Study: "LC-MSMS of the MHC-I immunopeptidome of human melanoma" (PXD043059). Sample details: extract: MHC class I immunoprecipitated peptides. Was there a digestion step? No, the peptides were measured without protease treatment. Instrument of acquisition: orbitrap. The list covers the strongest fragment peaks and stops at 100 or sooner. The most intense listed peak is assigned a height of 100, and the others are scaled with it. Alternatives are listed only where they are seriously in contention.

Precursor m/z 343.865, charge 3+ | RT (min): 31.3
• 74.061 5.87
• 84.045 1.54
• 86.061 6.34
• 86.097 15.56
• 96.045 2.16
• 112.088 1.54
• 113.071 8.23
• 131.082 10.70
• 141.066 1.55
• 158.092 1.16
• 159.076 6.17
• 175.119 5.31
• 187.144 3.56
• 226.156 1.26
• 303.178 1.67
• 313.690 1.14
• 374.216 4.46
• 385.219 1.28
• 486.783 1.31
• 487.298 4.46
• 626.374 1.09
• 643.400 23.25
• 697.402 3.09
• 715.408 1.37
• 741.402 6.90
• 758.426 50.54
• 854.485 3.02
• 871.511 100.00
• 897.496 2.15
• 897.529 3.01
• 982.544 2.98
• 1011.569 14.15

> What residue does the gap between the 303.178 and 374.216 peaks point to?
The match is alanine (A): gap 71.038, residue mass 71.037.

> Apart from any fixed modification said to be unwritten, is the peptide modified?
The answer is no.

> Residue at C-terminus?
That is arginine (R).

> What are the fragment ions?
- y1 +R, 175.12
- y2 +Q, 303.18
- y3 +A, 374.22
- y4 +I, 487.30
- y5 +R, 643.40
- y6 +D, 758.43
- y7 +I, 871.51
- y8++ +T, 486.78
- b2 +GT, 159.08
- y1-NH3, 158.09
- y5-NH3, 626.37
- y5-NH3++, 313.69
- y6-NH3, 741.40
- y7-NH3, 854.49
- b2-H2O, 141.07
- a2, 131.08
- IDR internal, 385.22
- imm(T), 74.06
- imm(Q-NH3), 84.05
- imm(L/I), 86.10
- imm(R-NH3), 112.09

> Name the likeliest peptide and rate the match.
GTIDRIAQR
Probability correct: 99%

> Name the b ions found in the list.
b2.

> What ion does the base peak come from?
The signal at m/z 871.511 is annotated y7: the last 7 residues (IDRIAQR), charge 1+.